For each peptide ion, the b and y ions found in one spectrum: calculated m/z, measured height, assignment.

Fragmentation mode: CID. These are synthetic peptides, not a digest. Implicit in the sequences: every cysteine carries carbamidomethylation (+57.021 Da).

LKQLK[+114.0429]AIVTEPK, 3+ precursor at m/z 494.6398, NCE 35
147.113, 20 y1;
242.186, 50 b2;
244.166, 90 y2;
287.166, 30 y5++;
343.708, 40 y6++;
363.237, 220 b5++;
370.245, 40 b3;
373.208, 60 y3;
379.226, 20 y7++;
398.756, 230 b6++;
455.298, 999 b7++;
474.256, 410 y4;
483.329, 300 b4;
500.295, 10 y8++;
504.832, 90 b8++;
555.356, 140 b9++;
573.324, 749 y5;
619.877, 160 b10++;
620.867, 70 y10++;
668.403, 60 b11++;
684.914, 130 y11++;
686.408, 110 y6;
725.467, 70 b5;
757.445, 160 y7;
796.504, 60 b6;
909.588, 20 b7

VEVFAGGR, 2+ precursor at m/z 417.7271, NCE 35
175.119, 20 y1;
229.118, 579 b2;
289.162, 170 y3;
303.672, 50 y6++;
328.187, 240 b3;
360.199, 150 y4;
475.255, 70 b4;
507.267, 500 y5;
546.292, 90 b5;
606.336, 999 y6;
735.378, 40 y7

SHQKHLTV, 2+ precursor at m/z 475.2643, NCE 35
219.134, 170 y2;
225.098, 470 b2;
332.218, 20 y3;
353.157, 140 b3;
366.201, 260 b6++;
416.725, 999 b7++;
431.748, 130 y7++;
469.277, 70 y4;
481.252, 20 b4;
597.372, 130 y5;
618.311, 20 b5;
725.430, 370 y6;
731.395, 270 b6

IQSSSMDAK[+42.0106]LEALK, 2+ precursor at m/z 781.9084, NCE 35
242.150, 120 b2;
260.197, 20 y2;
329.182, 40 b3;
331.234, 90 y3;
416.214, 10 b4;
460.277, 130 y4;
465.269, 40 y8++;
495.732, 20 b9++;
503.246, 30 b5;
573.361, 170 y5;
574.305, 30 y10++;
616.795, 40 b11++;
617.821, 20 y11++;
634.286, 50 b6;
652.314, 70 b12++;
661.337, 30 y12++;
708.856, 70 b13++;
725.366, 90 y13++;
743.466, 130 y6;
749.313, 420 b7;
814.503, 140 y7;
820.351, 40 b8;
929.530, 260 y8;
990.456, 90 b9;
1060.571, 160 y9;
1103.540, 90 b10;
1147.603, 320 y10;
1232.583, 130 b11;
1234.635, 180 y11;
1303.620, 120 b12;
1321.667, 999 y12;
1416.704, 120 b13

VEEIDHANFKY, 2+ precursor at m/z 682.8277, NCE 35
229.118, 200 b2;
310.176, 170 y2;
358.161, 230 b3;
390.195, 30 y6++;
447.709, 20 y7++;
454.709, 20 b8++;
457.245, 120 y3;
471.245, 60 b4;
504.251, 40 y8++;
528.243, 20 b9++;
568.772, 509 y9++;
571.287, 150 y4;
586.272, 110 b5;
592.291, 370 b10++;
633.293, 200 y10++;
642.325, 190 y5;
723.331, 150 b6;
779.383, 300 y6;
794.368, 160 b7;
894.410, 360 y7;
908.411, 430 b8;
1007.495, 170 y8;
1055.479, 999 b9;
1136.537, 180 y9;
1183.574, 70 b10;
1265.580, 10 y10

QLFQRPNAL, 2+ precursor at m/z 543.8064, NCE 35
203.139, 127 y2;
242.150, 267 b2;
285.672, 14 y5++;
349.701, 98 y6++;
385.719, 42 b6++;
389.218, 169 b3;
414.235, 619 y4;
423.235, 478 y7++;
442.741, 70 b7++;
478.259, 999 b8++;
479.777, 84 y8++;
517.277, 155 b4;
570.336, 718 y5;
673.378, 197 b5;
698.394, 394 y6;
770.431, 28 b6;
845.463, 506 y7;
955.511, 42 b8;
958.547, 28 y8

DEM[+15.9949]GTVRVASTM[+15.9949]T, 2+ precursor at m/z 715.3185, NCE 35
267.101, 100 y2;
368.149, 80 y3;
392.112, 20 b3;
449.134, 20 b4;
455.181, 250 y4;
488.232, 10 b9++;
519.766, 20 y10++;
526.218, 80 y5;
550.181, 40 b5;
582.272, 50 b11++;
593.284, 100 y11++;
625.286, 100 y6;
649.250, 90 b6;
655.789, 480 b12++;
657.805, 210 y12++;
781.387, 220 y7;
805.351, 110 b7;
880.456, 90 y8;
904.419, 190 b8;
975.456, 999 b9;
981.503, 20 y9;
1038.525, 80 y10;
1062.488, 200 b10;
1163.536, 220 b11;
1185.560, 10 y11

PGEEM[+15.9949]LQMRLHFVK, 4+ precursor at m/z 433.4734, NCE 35
147.113, 88 y1;
155.081, 29 b2;
246.181, 59 y2;
284.124, 88 b3;
310.850, 29 y7+++;
353.536, 88 y8+++;
391.230, 147 y9+++;
393.250, 176 y3;
400.250, 118 y6++;
413.167, 999 b4;
446.881, 118 b11+++;
465.771, 970 y7++;
483.256, 59 y11+++;
495.904, 411 b12+++;
526.271, 59 y12+++;
528.927, 206 b13+++;
529.800, 911 y8++;
530.309, 735 y4;
544.747, 264 b9++;
545.278, 470 y13+++;
560.202, 441 b5;
586.342, 676 y9++;
601.289, 147 b10++;
643.393, 29 y5;
659.860, 118 y10++;
669.818, 59 b11++;
673.286, 88 b6;
724.381, 235 y11++;
743.352, 59 b12++

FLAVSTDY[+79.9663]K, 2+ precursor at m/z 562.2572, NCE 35
261.160, 350 b2;
332.197, 300 b3;
390.142, 220 y2;
431.265, 270 b4;
432.181, 40 y7++;
488.723, 20 y8++;
505.169, 50 y3;
518.297, 50 b5;
606.217, 130 y4;
619.345, 20 b6;
693.249, 729 y5;
734.372, 120 b7;
792.318, 350 y6;
863.355, 999 y7;
976.439, 20 y8;
977.402, 10 b8

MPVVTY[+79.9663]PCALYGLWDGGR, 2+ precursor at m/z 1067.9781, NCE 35
328.169, 50 b3;
404.189, 20 y4;
427.237, 50 b4;
528.285, 10 b5;
590.268, 100 y5;
634.298, 10 y11++;
682.824, 20 y12++;
703.352, 30 y6;
760.374, 170 y7;
771.315, 160 b6;
804.339, 40 y13++;
854.863, 40 y14++;
868.367, 20 b7;
904.397, 130 y15++;
923.437, 160 y8;
953.932, 50 y16++;
1002.458, 100 y17++;
1028.398, 90 b8;
1036.521, 250 y9;
1099.435, 30 b9;
1107.558, 60 y10;
1212.519, 50 b10;
1267.589, 40 y11;
1364.642, 999 y12;
1375.583, 70 b11;
1432.604, 10 b12;
1545.688, 60 b13;
1607.671, 100 y13;
1708.719, 270 y14;
1731.767, 20 b14;
1807.787, 80 y15;
1846.794, 60 b15;
1906.856, 10 y16;
1960.837, 10 b17

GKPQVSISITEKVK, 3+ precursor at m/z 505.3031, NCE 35
186.124, 50 b2;
302.687, 10 y5++;
359.229, 10 y6++;
374.276, 10 y3;
402.745, 40 y7++;
597.336, 10 b6;
604.366, 90 y5;
664.893, 999 y12++;
684.398, 40 b13++;
710.420, 20 b7;
717.451, 20 y6;
797.452, 20 b8;
804.483, 40 y7